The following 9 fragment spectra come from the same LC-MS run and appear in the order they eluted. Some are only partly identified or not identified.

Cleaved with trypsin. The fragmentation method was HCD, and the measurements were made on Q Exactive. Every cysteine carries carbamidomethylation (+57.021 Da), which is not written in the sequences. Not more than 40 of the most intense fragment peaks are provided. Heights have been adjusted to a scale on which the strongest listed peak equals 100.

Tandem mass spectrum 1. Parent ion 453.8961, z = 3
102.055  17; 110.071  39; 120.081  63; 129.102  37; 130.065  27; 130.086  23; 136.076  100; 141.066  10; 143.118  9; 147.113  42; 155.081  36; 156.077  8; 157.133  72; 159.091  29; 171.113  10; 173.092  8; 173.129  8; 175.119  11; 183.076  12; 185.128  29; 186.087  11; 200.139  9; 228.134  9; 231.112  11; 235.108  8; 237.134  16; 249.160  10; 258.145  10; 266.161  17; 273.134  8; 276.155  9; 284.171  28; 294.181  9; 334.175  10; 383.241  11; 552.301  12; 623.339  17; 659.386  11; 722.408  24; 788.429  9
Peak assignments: 147.113 -> y1 | 284.171 -> y2 | 383.241 -> y3 | 659.386 -> y5 | 788.429 -> y6 | 129.102 -> y1-H2O | 130.086 -> y1-NH3 | 266.161 -> y2-H2O | 183.076 -> b2-H2O | 102.055 -> a1 | 173.092 -> a2 | 110.071 -> Imm-H | 136.076 -> Imm-Y | 159.091 -> Imm-W
Leading candidate: EAANWEYLVHK, probability 95%
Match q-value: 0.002; Order not fixed by the main ion series: E1-W5, Y7-L8

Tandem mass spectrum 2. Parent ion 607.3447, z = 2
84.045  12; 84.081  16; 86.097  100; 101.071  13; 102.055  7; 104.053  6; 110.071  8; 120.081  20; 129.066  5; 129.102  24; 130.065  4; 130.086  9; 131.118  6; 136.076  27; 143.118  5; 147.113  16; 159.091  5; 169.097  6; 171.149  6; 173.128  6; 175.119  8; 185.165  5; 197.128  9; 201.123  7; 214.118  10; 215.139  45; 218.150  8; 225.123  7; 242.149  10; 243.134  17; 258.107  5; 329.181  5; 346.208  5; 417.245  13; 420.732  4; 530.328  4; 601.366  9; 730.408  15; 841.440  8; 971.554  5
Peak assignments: 147.113 -> y1 | 218.150 -> y2 | 346.208 -> y3 | 417.245 -> y4 | 530.328 -> y5 | 601.366 -> y6 | 730.408 -> y7 | 971.554 -> y9 | 243.134 -> b2 | 129.102 -> y1-H2O | 130.086 -> y1-NH3 | 201.123 -> y2-NH3 | 329.181 -> y3-NH3 | 841.440 -> y8-NH3 | 420.732 -> y8-H2O²⁺ | 225.123 -> b2-H2O | 102.055 -> a1 | 215.139 -> a2 | 242.149 -> int(LQ) | 258.107 -> int(QE) | 84.045 -> Imm-E-H2O | 84.081 -> Imm-K-NH3 | 86.097 -> Imm-L/I | 101.071 -> Imm-Q
Leading candidate: EILQEALAQAK, probability 99%
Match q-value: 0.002; Order not fixed by the main ion series: E1-I2, L3-Q4

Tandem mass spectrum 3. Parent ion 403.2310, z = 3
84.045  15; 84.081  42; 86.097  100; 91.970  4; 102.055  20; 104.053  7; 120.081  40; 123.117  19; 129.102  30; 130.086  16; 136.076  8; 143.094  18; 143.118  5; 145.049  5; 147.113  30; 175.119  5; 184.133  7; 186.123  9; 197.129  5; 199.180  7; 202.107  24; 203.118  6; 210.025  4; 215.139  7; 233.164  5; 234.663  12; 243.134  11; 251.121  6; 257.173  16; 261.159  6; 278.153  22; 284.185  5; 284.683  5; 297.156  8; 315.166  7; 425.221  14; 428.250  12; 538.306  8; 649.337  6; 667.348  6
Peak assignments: 147.113 -> y1 | 278.153 -> y2 | 425.221 -> y3 | 538.306 -> y4 | 667.348 -> y5 | 186.123 -> b2 | 315.166 -> b3 | 428.250 -> b4 | 129.102 -> y1-H2O | 130.086 -> y1-NH3 | 649.337 -> y5-H2O | 297.156 -> b3-H2O | 215.139 -> int(EL-CO) | 233.164 -> int(LF-CO) | 243.134 -> int(EL) | 261.159 -> int(LF) | 84.045 -> Imm-E-H2O | 84.081 -> Imm-K-NH3 | 86.097 -> Imm-L/I | 102.055 -> Imm-E | 104.053 -> Imm-M | 120.081 -> Imm-F
Leading candidate: GKELLELFMK, probability 99%
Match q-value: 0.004; Order not fixed by the main ion series: G1-K2

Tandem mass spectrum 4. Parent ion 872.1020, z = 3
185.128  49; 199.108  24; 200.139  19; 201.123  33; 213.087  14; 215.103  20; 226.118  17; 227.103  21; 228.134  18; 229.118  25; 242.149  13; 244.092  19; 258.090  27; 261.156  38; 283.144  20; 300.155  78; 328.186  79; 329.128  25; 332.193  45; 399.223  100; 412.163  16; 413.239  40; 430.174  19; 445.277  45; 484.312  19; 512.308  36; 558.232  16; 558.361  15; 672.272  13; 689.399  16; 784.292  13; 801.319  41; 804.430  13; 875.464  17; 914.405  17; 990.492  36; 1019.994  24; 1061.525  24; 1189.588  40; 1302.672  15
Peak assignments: nothing assigned
Leading candidate: none found

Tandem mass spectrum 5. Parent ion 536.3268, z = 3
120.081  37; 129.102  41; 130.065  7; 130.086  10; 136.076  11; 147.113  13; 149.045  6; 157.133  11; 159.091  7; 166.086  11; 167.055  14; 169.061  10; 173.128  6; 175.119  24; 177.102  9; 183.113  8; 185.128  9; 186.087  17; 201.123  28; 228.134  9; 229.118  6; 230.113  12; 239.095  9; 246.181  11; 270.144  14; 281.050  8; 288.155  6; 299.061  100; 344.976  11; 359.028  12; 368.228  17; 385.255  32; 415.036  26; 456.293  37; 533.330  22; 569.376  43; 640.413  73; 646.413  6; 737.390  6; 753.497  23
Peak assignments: nothing assigned
Leading candidate: unassigned

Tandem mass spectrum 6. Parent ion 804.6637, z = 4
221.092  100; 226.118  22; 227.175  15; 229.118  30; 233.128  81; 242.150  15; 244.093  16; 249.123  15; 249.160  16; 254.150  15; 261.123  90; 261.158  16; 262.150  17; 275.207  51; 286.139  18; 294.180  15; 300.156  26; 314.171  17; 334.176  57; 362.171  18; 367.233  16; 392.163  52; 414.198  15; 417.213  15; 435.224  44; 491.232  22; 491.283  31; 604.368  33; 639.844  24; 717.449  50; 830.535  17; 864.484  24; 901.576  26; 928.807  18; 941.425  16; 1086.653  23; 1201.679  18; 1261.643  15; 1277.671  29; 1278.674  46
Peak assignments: 275.207 -> y2 | 491.283 -> y4 | 604.368 -> y5 | 717.449 -> y6 | 830.535 -> y7 | 901.576 -> y8 | 1086.653 -> y10 | 1201.679 -> y11 | 221.092 -> b2 | 334.176 -> b3 | 435.224 -> b4 | 417.213 -> b4-H2O | 286.139 -> int(VAD) | 300.156 -> int(ADL) | 362.171 -> int(TPY) | 392.163 -> int(PYM) | 414.198 -> int(LDNA) | 491.232 -> int(PYMV)
Leading candidate: GYLTPYMVTDTDKMVADLDNAAILITDKK, probability 90%
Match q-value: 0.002; Order not fixed by the main ion series: G1-Y2, P5-L18, N20-A21, T26-D27

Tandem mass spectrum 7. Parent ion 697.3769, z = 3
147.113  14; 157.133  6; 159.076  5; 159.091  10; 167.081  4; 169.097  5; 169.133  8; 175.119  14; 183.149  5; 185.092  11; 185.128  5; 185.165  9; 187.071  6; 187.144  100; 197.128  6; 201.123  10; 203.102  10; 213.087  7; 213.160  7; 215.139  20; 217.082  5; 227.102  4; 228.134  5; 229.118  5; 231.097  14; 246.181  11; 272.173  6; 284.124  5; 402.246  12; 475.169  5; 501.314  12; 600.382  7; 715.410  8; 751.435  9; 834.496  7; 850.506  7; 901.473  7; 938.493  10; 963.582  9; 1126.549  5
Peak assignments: 147.113 -> y1 | 246.181 -> y2 | 751.435 -> y7 | 850.506 -> y8 | 963.582 -> y9 | 938.493 -> y16²⁺ | 215.139 -> b2 | 197.128 -> b2-H2O | 187.144 -> a2 | 185.165 -> int(LV-CO) | 203.102 -> int(TE-CO) | 213.087 -> int(TE-H2O) | 213.160 -> int(LV) | 231.097 -> int(TE) | 475.169 -> int(TEED)
Leading candidate: TITEEDFYKLVSGFTIVK, probability 90%
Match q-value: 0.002; Order not fixed by the main ion series: T1-I2, T3-K9, S12-I16

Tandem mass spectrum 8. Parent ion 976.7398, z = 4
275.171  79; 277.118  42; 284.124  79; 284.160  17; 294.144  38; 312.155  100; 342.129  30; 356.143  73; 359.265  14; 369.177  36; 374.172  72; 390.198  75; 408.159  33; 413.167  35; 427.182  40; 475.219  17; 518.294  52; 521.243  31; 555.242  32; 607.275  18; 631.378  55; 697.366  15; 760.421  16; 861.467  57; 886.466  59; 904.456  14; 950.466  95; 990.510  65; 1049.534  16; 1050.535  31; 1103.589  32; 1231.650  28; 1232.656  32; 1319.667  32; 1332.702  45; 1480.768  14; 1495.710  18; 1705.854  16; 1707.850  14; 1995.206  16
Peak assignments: nothing assigned
Leading candidate: unassigned
A peptide near this m/z would explain some peaks: LMEFLGNVVPFVSEM[Oxidation]PK (2+, m/z 977.00): 374.172 -> b3 | 521.243 -> b4 | 607.275 -> y5 | 904.456 -> b8 | 950.466 -> y8 | 1049.534 -> y9 | 1319.667 -> y12

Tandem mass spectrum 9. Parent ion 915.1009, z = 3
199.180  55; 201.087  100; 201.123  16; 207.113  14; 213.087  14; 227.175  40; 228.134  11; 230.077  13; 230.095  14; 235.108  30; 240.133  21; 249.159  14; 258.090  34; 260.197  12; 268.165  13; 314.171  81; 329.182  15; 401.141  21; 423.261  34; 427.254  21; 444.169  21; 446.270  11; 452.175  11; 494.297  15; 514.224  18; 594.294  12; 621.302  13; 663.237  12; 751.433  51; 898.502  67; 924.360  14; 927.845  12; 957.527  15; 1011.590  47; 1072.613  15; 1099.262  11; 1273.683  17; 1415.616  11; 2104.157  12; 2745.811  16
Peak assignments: 260.197 -> y2 | 423.261 -> y3 | 494.297 -> y4 | 751.433 -> y7 | 898.502 -> y8 | 1011.590 -> y9 | 401.141 -> b4 | 514.224 -> b5 | 228.134 -> int(IGG) | 329.182 -> int(GTVA) | 444.169 -> int(PCW)
Leading candidate: GNNDIGGGFNDDPCWLIFGTVAYIK, probability 90%
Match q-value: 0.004; Order not fixed by the main ion series: G1-D4, G6-L16, G19-V21, I24-K25